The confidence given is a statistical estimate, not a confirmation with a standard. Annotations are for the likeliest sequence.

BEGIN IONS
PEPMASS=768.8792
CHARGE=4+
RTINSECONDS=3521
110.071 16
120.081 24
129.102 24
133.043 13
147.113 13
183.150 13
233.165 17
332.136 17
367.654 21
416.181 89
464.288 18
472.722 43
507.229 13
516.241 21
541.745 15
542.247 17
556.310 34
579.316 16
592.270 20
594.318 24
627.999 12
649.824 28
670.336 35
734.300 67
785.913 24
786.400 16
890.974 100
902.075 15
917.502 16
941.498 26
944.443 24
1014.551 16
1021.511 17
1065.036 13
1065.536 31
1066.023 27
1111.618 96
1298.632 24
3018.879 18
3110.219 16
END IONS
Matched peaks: {"y1+": 147.113, "y4+": 464.288, "y5+": 579.316, "y8+": 917.502, "y9+": 1014.551, "y10+": 1111.618, "y10++": 556.310, "y14++": 785.913, "y16++": 890.974, "y16+++": 594.318, "y17++": 941.498, "y17+++": 627.999, "y18++": 1021.511, "y19++": 1065.036, "b5++": 332.136, "b6+": 734.300, "b6++": 367.654, "b7++": 416.181, "b8+": 944.443, "b8++": 472.722, "b9++": 516.241, "y1-H2O+": 129.102, "b9-H2O++": 507.229, "int(PLNC(+57.02)GK)": 670.336, "H immonium": 110.071, "F immonium": 120.081, "C(cam) immonium": 133.043, "y19++ 13C": 1065.536}
Assignment: HWHSDAPLSC(+57.02)TPLNC(+57.02)GKPPPIQN(+0.98)GFLK
Confidence: very strong, 98%
Formula: C137H206N38O39S2 | Precursor error: +4.3 ppm | Intensity explained: 79% | Bond coverage: 14 of 26 | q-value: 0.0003 | Source protein: Sushi, von Willebrand factor type A, EGF and pentraxin domain-containing protein 1 (Svep1, A2AVA0) | Location: 2249-2275 | Organism: Mus musculus | Neutral mass: 3071.488 Da | Stretches of unproven order: H1-D5, P12-L13, N14-K17, P20-Q22, G24-L26

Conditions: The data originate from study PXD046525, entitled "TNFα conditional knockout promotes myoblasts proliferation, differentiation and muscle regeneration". The sample was prepared from Mus musculus. The sample: material: primary myoblasts; genotype: floxed control (Tnf flox); time: 2 days differentiation; extract: nuclear protein fraction. Cleaved with trypsin. The peptide ions were fragmented by HCD; the mass spectrometer was Orbitrap Exploris 480.